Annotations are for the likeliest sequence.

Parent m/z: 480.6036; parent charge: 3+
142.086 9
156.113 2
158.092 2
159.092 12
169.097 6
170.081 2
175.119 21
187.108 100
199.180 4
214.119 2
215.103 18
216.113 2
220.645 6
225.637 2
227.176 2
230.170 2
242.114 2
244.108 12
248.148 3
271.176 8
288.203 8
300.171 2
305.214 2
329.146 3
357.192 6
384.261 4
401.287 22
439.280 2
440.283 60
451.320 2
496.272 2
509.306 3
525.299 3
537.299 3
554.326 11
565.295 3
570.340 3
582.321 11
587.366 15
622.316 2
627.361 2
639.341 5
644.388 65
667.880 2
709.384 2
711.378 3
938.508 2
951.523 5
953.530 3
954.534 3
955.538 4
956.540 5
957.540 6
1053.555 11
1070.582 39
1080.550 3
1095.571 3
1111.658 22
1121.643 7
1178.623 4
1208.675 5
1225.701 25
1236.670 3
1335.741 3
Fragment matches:
  158.092 y(1)-NH3
  159.092 immonium W
  175.119 y(1)
  271.176 y(2)-NH3
  288.203 y(2)
  305.214 tag ion
  357.192 int. GWL
  384.261 y(3)-NH3
  401.287 y(3)
  570.340 y(4)-NH3
  587.366 y(4)
  627.361 y(5)-NH3
  644.388 y(5)
Likeliest peptide: (tmtpro)-DVNYGWLIR (almost certain, 99%)
Modifications: a TMTpro tag on the N-terminus; Calculated mass: 1438.7893 Da; Matched intensity: 28%; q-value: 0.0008; Measured neutral mass: 1438.789 Da

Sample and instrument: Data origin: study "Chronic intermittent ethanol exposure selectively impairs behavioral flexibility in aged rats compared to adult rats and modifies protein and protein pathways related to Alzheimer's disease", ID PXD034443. Organism of origin: Rattus norvegicus. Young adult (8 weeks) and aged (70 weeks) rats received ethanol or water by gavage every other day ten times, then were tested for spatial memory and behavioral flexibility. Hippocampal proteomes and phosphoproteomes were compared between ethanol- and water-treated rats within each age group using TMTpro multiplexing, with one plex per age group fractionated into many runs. The sample: material: hippocampus; time: young adult (8 weeks old at start); tmt mix: ethanol gavage and water gavage rats; fraction: 11. The protease here was trypsin. Acquisition instrument: Q Exactive HF.